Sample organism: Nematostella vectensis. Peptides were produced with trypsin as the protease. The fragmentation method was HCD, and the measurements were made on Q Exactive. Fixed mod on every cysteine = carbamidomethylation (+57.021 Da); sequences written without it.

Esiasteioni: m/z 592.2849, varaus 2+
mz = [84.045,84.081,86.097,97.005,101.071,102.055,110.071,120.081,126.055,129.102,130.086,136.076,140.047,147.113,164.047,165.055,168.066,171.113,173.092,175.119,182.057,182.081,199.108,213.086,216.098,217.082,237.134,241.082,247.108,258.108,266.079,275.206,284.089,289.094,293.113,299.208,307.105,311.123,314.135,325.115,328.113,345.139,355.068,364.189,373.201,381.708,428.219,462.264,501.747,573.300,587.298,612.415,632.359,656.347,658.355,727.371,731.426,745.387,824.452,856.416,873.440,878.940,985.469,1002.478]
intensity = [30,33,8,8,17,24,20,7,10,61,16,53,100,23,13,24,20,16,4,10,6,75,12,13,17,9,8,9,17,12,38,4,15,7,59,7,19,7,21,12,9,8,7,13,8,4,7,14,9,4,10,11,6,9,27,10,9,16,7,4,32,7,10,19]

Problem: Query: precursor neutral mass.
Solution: A neutral mass of 1182.555 Da follows from (m/z − 1.00728) × 2.

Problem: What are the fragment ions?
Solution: 182.081 y(1) +Y; 311.123 y(2) +E; 299.208 b(3) +KGL; 658.355 b(7); 745.387 b(8) +S; 373.201 b(8)^2; 873.440 b(9) +Q; 1002.478 b(10) +E; 501.747 b(10)^2; 293.113 y(2)-18; 727.371 b(8)-18; 364.189 b(8)-18^2; 856.416 b(9)-17; 428.219 b(9)-18^2; 985.469 b(10)-17; 345.139 internal SQE; 84.045 E-18 immonium; 84.081 K-17 immonium; 86.097 L/I immonium; 101.071 Q immonium; 102.055 E immonium; 136.076 Y immonium

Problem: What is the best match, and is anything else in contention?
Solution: KGLGSSQSQEY (very strong, 99%)

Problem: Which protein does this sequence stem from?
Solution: Histone H2A (NEMVEDRAFT_v1g177240, A7RFQ0), residues 130 to 140.

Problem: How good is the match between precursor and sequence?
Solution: m/z (calc) = 592.2831; error = +3.0 ppm.

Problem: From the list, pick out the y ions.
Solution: y1 and y2.

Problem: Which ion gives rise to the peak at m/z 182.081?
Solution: It is y(1) at m/z 182.081: the last residue (Y), charge 1+.